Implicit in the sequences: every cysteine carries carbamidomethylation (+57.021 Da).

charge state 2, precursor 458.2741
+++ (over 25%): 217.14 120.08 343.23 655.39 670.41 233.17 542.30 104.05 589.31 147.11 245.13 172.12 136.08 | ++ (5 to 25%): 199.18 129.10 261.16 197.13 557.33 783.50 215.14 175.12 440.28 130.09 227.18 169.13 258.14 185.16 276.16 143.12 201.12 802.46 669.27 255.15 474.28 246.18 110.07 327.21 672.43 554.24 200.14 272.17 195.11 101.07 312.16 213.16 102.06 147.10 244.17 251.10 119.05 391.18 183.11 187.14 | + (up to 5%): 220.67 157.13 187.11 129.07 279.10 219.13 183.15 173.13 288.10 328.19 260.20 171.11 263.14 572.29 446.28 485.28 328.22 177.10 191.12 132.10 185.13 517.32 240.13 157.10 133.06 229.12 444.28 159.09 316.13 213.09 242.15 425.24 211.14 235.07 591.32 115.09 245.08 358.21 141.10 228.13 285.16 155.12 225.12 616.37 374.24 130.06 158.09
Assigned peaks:
- 175.12: y1 +R
- 272.17: y2 +P
- 485.28: y4 +NV
- 542.30: y5 +G
- 655.39: y6 +L
- 802.46: y7 +F
- 261.16: b2 +LF
- 374.24: b3 +L
- 158.09: y1-NH3
- 255.15: y2-NH3
- 263.14: y5-NH3++
- 233.17: a2
- 285.16: int LGN
- 120.08: imm. F
First choice: LFLGNVPR
Estimated confidence: highly likely
Mods: none; Calculated monoisotopic mass: 914.5338 Da; Precursor error: -0.2 ppm; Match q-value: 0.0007; Measured neutral mass: 914.534 Da; Residues whose order the peaks leave open: N5-V6
Probable co-eluting peptide: RIGFDLDYDEK, 3+, precursor 457.56. Ions: y1 147.11, y2 276.16, b3 327.21, y3 391.18, b4 474.28, y4 554.24, b5 589.31, y5 669.27

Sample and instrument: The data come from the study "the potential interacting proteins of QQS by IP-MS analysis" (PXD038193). The sample is from Arabidopsis thaliana. Experimental condition: material: anthers; time: flower stage 12-15; genotype: QQS overexpression (35S:QQS-GFP); extract: anti-GFP immunoprecipitation. Digested with trypsin. Run on LTQ, fragmented with HCD.